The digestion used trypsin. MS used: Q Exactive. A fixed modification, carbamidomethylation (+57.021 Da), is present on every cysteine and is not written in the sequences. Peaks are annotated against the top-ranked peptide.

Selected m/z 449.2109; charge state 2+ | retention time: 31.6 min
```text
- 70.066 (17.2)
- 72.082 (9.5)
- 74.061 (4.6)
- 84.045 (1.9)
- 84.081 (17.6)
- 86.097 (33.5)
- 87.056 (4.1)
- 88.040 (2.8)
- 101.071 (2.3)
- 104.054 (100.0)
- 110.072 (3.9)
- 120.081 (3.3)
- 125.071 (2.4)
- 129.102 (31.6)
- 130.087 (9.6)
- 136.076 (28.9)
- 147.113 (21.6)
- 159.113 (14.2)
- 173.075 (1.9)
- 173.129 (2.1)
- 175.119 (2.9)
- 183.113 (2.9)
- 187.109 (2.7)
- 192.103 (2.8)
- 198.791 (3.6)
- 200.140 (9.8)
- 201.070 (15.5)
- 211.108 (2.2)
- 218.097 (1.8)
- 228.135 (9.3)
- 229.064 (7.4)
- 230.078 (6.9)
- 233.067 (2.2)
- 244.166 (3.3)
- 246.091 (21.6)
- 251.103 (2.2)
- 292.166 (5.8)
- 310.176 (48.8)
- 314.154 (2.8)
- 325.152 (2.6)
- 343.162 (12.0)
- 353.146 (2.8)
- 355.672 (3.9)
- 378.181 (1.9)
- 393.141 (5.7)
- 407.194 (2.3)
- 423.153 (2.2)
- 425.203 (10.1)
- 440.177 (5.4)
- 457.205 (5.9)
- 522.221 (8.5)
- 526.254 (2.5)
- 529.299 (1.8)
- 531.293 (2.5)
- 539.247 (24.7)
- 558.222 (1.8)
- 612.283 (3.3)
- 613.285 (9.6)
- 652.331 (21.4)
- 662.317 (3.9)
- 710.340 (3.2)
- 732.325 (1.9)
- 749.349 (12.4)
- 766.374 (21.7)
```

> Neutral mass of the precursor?
Mass (neutral) 896.407 Da, computed as (m/z − 1.00728) × 2.

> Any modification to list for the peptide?
No, nothing to report.

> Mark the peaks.
| m/z | ion |
|---|---|
| 104.054 | imm. M |
| 310.176 | y2 |
| 86.097 | imm. L/I |
| 129.102 | y1-H2O |
| 136.076 | imm. Y |
| 539.247 | y4 |
| 766.374 | y6 |
| 147.113 | y1 |
| 246.091 | b2 |
| 652.331 | y5 |
| 84.081 | imm. K-NH3 |
| 749.349 | y6-NH3 |
| 343.162 | internal IND |
| 425.203 | y3 |
| 200.140 | internal NI-CO |
| 130.087 | y1-NH3 |
| 228.135 | internal NI |
| 522.221 | y4-NH3 |
| 229.064 | b2-NH3 |
| 230.078 | internal ND |
| 457.205 | internal NIND |
| 292.166 | y2-H2O |
| 393.141 | internal NDY |
| 87.056 | imm. N |
| 88.040 | imm. D |
| 407.194 | y3-H2O |
| 218.097 | a2 |

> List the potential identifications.
1. MNINDYK (prob. 0.99)